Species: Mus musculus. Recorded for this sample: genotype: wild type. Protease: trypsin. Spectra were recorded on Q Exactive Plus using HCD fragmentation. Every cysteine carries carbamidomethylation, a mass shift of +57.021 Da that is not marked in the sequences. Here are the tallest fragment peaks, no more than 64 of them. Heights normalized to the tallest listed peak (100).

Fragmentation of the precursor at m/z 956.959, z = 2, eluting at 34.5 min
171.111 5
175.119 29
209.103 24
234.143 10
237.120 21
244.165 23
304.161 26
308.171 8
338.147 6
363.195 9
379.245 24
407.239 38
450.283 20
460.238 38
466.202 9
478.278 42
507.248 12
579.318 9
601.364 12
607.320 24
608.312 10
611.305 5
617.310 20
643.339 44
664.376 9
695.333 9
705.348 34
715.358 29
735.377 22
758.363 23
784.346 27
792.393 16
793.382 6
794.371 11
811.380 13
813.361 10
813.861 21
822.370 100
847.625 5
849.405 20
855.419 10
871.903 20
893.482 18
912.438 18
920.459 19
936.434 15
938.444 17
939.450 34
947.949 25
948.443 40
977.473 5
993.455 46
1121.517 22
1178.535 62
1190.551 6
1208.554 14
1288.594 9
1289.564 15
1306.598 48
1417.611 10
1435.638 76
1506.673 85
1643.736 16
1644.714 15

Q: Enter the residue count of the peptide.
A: 20 residues in total.

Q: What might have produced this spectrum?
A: GLVHAEQGQGSGSPTGSSTR (confident, 99%)

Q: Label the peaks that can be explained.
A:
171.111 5 b2
175.119 29 y1
209.103 24 int HA
234.143 10 ?
237.120 21 ?
244.165 23 ?
304.161 26 ?
308.171 8 int VHA
338.147 6 int HAE
363.195 9 y3
379.245 24 a4
407.239 38 b4
450.283 20 a5
460.238 38 ?
466.202 9 int HAEQ
478.278 42 b5
507.248 12 y5
579.318 9 ?
601.364 12 ?
607.320 24 b6
608.312 10 ?
611.305 5 ?
617.310 20 ?
643.339 44 ?
664.376 9 ?
695.333 9 b15-NH3²⁺
705.348 34 y7
715.358 29 ?
735.377 22 b7
758.363 23 ?
784.346 27 ?
792.393 16 b8
793.382 6 ?
794.371 11 ?
811.380 13 ?
813.361 10 y17-H2O²⁺
813.861 21 y17-NH3²⁺
822.370 100 y17²⁺
847.625 5 ?
849.405 20 y9
855.419 10 ?
871.903 20 y18²⁺
893.482 18 ?
912.438 18 ?
920.459 19 b9
936.434 15 y10
938.444 17 ?
939.450 34 ?
947.949 25 precursor-H2O²⁺
948.443 40 precursor-NH3²⁺
977.473 5 b10
993.455 46 y11
1121.517 22 b12
1178.535 62 y13
1190.551 6 b13-H2O
1208.554 14 b13
1288.594 9 b14-NH3
1289.564 15 y14-NH3
1306.598 48 y14
1417.611 10 y15-H2O
1435.638 76 y15
1506.673 85 y16
1643.736 16 y17
1644.714 15 ?

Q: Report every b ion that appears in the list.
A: b2, b4, b5, b6, b7, b8, b9, b10, b12 and b13.